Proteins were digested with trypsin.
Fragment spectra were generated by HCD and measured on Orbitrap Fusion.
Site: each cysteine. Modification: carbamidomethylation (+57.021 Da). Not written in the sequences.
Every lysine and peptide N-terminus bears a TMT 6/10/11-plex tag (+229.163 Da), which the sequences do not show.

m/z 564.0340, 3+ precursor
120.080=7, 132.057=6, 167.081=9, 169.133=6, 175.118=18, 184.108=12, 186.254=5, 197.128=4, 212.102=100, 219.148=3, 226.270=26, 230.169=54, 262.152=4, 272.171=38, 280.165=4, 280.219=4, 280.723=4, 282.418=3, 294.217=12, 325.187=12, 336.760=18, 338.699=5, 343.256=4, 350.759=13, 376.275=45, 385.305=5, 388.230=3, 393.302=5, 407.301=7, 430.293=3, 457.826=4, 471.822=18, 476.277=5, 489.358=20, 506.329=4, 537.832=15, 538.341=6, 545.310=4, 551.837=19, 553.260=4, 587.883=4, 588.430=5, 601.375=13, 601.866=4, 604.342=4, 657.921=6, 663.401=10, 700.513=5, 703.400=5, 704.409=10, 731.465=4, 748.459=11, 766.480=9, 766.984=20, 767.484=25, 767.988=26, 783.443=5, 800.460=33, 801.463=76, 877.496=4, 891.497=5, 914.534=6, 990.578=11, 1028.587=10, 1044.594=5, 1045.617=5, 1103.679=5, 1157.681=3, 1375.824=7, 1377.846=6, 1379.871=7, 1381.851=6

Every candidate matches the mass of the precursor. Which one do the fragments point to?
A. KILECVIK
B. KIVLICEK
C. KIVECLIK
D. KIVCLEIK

A fits best.

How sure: confident
Peak assignments: tag ion at 230.169, b1++ at 294.217, b2++ at 350.759, y1 at 376.275, b3++ at 407.301, b4++ at 471.822, y2 at 489.358, b5++ at 551.837, y3 at 588.430, b6++ at 601.375, b7++ at 657.921, b2 at 700.513, y4 at 748.459, y5 at 877.496, y6 at 990.578, y7 at 1103.679